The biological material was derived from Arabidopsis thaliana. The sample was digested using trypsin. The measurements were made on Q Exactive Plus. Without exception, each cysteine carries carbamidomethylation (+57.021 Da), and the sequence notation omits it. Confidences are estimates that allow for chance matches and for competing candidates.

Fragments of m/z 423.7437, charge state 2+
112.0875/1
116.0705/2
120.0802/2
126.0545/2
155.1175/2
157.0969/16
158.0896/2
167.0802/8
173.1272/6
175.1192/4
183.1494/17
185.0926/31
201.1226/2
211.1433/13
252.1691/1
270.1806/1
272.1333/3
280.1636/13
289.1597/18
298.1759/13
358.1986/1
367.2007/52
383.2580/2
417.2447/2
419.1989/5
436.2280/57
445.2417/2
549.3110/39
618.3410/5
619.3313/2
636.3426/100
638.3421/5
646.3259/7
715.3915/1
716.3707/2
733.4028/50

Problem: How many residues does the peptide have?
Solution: Residues: 8.

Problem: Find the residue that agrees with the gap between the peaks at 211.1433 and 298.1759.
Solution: The gap equals 87.0326 and corresponds to serine (S), which has a residue mass of 87.0320.

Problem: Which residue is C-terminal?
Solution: Arginine, written R.

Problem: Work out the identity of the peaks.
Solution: y1 = 175.1192 | y3 = 289.1597 | y4 = 436.2280 | y5 = 549.3110 | y6 = 636.3426 | y7 = 733.4028 | y7++ = 367.2007 | b2 = 211.1433 | b3 = 298.1759 | y1-NH3 = 158.0896 | y3-NH3 = 272.1333 | y4-NH3 = 419.1989 | y7-H2O = 715.3915 | y7-NH3 = 716.3707 | y7-H2O++ = 358.1986 | b3-H2O = 280.1636 | a2 = 183.1494 | a3 = 270.1806 | internal PS-CO = 157.0969 | internal PS-H2O = 167.0802 | internal SI-CO = 173.1272 | internal PS = 185.0926 | internal SI = 201.1226 | internal PSIF = 445.2417 | imm R-NH3 = 112.0875 | imm F = 120.0802

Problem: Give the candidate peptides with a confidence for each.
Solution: IPSIFGGR (very high, 99%)

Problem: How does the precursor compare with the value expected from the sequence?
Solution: Using the theoretical m/z of 423.7452, one obtains an error of -3.6 ppm.

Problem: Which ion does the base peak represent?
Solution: The identity of the m/z 636.3426 peak is y6: the last 6 residues (SIFGGR), charge 1+.